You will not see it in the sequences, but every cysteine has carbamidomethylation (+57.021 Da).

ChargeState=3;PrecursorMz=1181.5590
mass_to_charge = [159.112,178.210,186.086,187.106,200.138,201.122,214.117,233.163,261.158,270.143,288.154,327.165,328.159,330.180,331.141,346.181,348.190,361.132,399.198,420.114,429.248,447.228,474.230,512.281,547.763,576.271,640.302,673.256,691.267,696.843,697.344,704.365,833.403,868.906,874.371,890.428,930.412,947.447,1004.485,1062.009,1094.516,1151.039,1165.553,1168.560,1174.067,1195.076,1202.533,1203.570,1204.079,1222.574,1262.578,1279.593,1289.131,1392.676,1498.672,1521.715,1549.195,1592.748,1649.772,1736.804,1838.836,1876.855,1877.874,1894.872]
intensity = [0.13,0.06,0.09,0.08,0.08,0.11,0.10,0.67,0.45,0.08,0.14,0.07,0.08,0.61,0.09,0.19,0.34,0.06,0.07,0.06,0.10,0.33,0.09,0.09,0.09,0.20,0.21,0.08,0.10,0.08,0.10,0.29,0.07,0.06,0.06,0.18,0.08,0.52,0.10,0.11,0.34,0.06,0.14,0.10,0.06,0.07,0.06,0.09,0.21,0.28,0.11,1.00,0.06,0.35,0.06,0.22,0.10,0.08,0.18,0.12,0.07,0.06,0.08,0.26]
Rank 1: FLSVTGSDCGIANVNIGTSGAEIGGAFGGEKETGGGR (0.99)
Mods: only the fixed ones
Calculated mass: 3541.6743 Da
Precursor error: -5.4 ppm
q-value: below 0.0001
Protein: aldehyde dehydrogenase (NAD(+)) (Fjoh_1225, A5FKL2)
Residues: 447-483
Species: Flavobacterium johnsoniae
Observed mass: 3541.655 Da
Residues whose order the peaks leave open: F1-L2, V4-I11, A12-N15, G17-T18, G34-R37
Fragment annotation: 1279.593 -> y14, 233.163 -> a2, 330.180 -> b3-H2O, 947.447 -> y10, 261.158 -> b2, 1392.676 -> y15, 348.190 -> b3, 1094.516 -> y11, 447.228 -> y5, 704.365 -> y7, 1222.574 -> y13, 1894.872 -> y21, 1521.715 -> y16, 1204.079 -> y26++ isotope, 640.302 -> y14++, 576.271 -> y6, 346.181 -> y4, 1649.772 -> y18, 890.428 -> y9, 288.154 -> SVT internal, 1165.553 -> y12, 159.112 -> SV-CO internal, 1736.804 -> y19, 201.122 -> LS internal, 1262.578 -> y14-NH3, 429.248 -> b4-H2O, 1004.485 -> y22++, 214.117 -> NV internal, 697.344 -> y15++ isotope, 474.230 -> y10++, 331.141 -> CGI internal, 1203.570 -> y26++, 547.763 -> y11++, 186.086 -> AN internal, 696.843 -> y15++, 270.143 -> SVT-H2O internal, 1877.874 -> b19-NH3 isotope, 187.106 -> SV internal, 328.159 -> NVN internal, 1592.748 -> y17, 1195.076 -> y26-NH3++, 399.198 -> ANVN internal, 833.403 -> y8, 868.906 -> y19++, 361.132 -> TGSD internal, 1876.855 -> b19-NH3, 420.114 -> GSDC internal

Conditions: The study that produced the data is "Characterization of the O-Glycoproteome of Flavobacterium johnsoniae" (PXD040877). The sample was prepared from Flavobacterium johnsoniae UW101. Sample conditions: strain: UW101; material: soluble fraction; extract: SDS-PAGE gel bands, trypsin digest. Protease used: trypsin. Measured on Orbitrap Fusion Lumos.